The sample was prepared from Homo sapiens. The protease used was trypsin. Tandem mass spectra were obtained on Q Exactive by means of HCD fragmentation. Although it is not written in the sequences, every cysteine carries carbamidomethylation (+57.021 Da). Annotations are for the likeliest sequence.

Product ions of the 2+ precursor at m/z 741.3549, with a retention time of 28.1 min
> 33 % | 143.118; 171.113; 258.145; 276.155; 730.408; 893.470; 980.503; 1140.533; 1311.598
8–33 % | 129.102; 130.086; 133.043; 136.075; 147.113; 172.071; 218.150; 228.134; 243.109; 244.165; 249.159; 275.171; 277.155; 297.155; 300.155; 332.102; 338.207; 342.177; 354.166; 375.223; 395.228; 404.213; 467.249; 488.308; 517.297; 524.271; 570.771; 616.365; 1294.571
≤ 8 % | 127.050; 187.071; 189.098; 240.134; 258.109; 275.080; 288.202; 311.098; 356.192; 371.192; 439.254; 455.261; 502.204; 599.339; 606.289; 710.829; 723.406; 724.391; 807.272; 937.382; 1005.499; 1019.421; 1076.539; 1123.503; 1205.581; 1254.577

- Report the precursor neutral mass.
  It comes to 1480.695 Da, via (m/z − 1.00728) × 2.

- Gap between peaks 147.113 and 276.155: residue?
  The match is glutamate (E): gap 129.042, residue mass 129.043.

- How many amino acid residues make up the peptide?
  Length: 13 residues.

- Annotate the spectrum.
  147.113: y1; 276.155: y2; 375.223: y3; 488.308: y4; 616.365: y5; 730.408: y6; 893.470: y7; 980.503: y8; 1140.533: y9; 570.771: y9++; 1254.577: y10; 1311.598: y11; 171.113: b2; 228.134: b3; 342.177: b4; 502.204: b5; 129.102: y1-H2O; 130.086: y1-NH3; 258.145: y2-H2O; 599.339: y5-NH3; 1123.503: y9-NH3; 1294.571: y11-NH3; 143.118: a2; 172.071: internal GN; 243.109: internal NQ; 275.080: internal NC; 332.102: internal GNC; 356.192: internal NQL; 455.261: internal NQLV; 133.043: imm C(cam); 136.075: imm Y

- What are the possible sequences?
  AVGNCSYNQLVEK
Probability correct: 0.99

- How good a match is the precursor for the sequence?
  Referenced to the computed m/z of 741.3563, the error is -1.9 ppm.

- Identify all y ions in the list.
  y1, y2, y3, y4, y5, y6, y7, y8, y9, y10 and y11.